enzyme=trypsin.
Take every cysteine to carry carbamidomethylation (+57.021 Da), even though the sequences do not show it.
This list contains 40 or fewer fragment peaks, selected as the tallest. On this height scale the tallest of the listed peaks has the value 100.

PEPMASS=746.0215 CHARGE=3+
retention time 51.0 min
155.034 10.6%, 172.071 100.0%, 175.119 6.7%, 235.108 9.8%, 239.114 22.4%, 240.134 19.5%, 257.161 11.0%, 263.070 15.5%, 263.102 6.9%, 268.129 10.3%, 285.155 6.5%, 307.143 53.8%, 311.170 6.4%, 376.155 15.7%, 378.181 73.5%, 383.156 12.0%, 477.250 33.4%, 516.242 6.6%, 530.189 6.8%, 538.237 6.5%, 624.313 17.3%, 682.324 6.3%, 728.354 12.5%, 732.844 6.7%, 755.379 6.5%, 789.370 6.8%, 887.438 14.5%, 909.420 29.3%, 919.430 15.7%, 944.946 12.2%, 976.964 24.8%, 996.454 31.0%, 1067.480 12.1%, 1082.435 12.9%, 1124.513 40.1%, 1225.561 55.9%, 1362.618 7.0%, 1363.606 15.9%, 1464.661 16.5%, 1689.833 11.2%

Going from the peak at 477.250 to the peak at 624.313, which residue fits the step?
Gap of 147.063 observed, consistent with residue mass 147.068 for phenylalanine (F).

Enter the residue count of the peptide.
The peptide is 21 residues long.

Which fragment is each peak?
307.143 is y2, 378.181 is y3, 477.250 is y4, 624.313 is y5, 909.420 is y8, 996.454 is y9, 1124.513 is y11, 1225.561 is y12, 1362.618 is y13, 1689.833 is y16, 172.071 is b2, 285.155 is b3, 268.129 is b3-NH3, 383.156 is b4-NH3, 530.189 is b5-NH3, 755.379 is b7-H2O, 257.161 is a3, 239.114 is internal-TH, 263.070 is internal-DM[+15.9949], 376.155 is internal-LDM[+15.9949]

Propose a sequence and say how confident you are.
GNLDM[+15.9949]LITHTGASGNNFVACK
Probability correct: 99%
Close rivals: none close

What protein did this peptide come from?
ribonuclease T1 (SMACR_02723, A0A8S9A2Z7), residues 135 to 155.

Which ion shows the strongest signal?
The ion observed at m/z 172.071 is b2. It represents the first 2 residues (GN), charge 1+.